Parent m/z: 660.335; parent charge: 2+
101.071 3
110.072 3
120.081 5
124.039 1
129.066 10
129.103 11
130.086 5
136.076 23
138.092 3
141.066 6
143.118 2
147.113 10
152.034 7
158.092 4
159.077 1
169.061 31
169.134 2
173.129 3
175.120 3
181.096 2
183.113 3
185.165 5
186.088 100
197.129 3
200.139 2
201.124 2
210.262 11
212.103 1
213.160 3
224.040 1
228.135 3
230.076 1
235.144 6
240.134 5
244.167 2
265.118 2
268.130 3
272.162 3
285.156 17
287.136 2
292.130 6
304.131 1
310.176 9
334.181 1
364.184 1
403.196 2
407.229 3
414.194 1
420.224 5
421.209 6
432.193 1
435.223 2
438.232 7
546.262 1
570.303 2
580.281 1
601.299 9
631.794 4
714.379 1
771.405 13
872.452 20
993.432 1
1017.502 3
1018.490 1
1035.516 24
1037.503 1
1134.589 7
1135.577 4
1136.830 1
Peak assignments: 147.113 (y1), 310.176 (y2), 438.232 (y3), 601.299 (y4), 714.379 (y5), 771.405 (y6), 872.452 (y7), 1035.516 (y8), 1134.589 (y9), 186.088 (b2), 285.156 (b3), 129.103 (y1-H2O), 130.086 (y1-NH3), 420.224 (y3-H2O), 421.209 (y3-NH3), 1017.502 (y8-H2O), 1018.490 (y8-NH3), 169.061 (b2-NH3), 268.130 (b3-NH3), 158.092 (a2), 141.066 (int TG-H2O), 159.077 (int TG), 200.139 (int QV-CO), 228.135 (int QV), 265.118 (int YT), 272.162 (int TGL), 292.130 (int YQ), 364.184 (int VYT), 435.223 (int YTGL), 101.071 (imm Q), 136.076 (imm Y)
Assignment: GQVYTGLYQYK
Confidence in the match: 99%
PTMs: none; Calculated mass: 1318.6558 Da; Cleavages seen: 9 of 10; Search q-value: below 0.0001; Protein match: tRNA threonylcarbamoyladenosine biosynthesis protein TsaB (tsaB, O05516); Organism: Bacillus subtilis; Observed mass: 1318.655 Da; Residues whose order the peaks leave open: G1-Q2

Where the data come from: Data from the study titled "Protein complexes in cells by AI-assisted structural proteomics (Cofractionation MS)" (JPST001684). Sampled organism(s): Bacillus subtilis subsp. subtilis str. 168. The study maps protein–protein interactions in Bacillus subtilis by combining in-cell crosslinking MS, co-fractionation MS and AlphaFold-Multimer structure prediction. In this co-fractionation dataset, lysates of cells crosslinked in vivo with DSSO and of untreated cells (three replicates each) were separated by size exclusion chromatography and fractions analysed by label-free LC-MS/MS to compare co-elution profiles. Experimental condition: strain: 168. Digestion was done with trypsin. Data were collected on Q Exactive.